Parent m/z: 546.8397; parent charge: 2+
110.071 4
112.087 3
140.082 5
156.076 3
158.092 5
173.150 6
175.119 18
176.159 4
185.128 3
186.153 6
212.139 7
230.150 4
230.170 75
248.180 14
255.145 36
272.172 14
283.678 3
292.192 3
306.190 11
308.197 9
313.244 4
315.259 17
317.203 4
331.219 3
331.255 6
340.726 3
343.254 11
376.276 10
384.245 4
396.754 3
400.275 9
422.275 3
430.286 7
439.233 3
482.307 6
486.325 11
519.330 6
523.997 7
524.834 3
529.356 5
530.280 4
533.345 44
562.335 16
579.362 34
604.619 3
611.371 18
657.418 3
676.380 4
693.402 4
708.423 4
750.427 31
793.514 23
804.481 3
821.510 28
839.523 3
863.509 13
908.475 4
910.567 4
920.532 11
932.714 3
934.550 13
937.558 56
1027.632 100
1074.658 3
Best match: [+229.1629]-LGNPPLPR
Est. probability: 0.99
Modified residues: a TMT 6/10/11-plex tag on the N-terminus; Calculated mass: 1091.6654 Da; Intensity explained: 48%; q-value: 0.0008; Source protein: Serine/threonine-protein kinase WNK3 (FAM120C, A0A8C0Z3X4); Residues: 1833-1840; Residues whose order the peaks leave open: none
Assignments: 112.09 (imm. R-17); 158.09 (y1-17); 175.12 (y1); 230.17 (intact tag); 255.15 (y2-17); 272.17 (y2); 308.20 (int(PPL)); 315.26 (a1); 343.25 (b1); 400.28 (b2); 482.31 (y4); 486.33 (a3); 562.34 (y5-17); 579.36 (y5); 611.37 (b4); 676.38 (y6-17); 693.40 (y6); 708.42 (b5); 750.43 (y7); 793.51 (a6); 804.48 (b6-17); 821.51 (b6)

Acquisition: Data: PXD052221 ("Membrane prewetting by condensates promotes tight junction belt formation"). The biological material was derived from Canis lupus familiaris. Peptides were produced with trypsin as the protease. MS used: Orbitrap Fusion Lumos.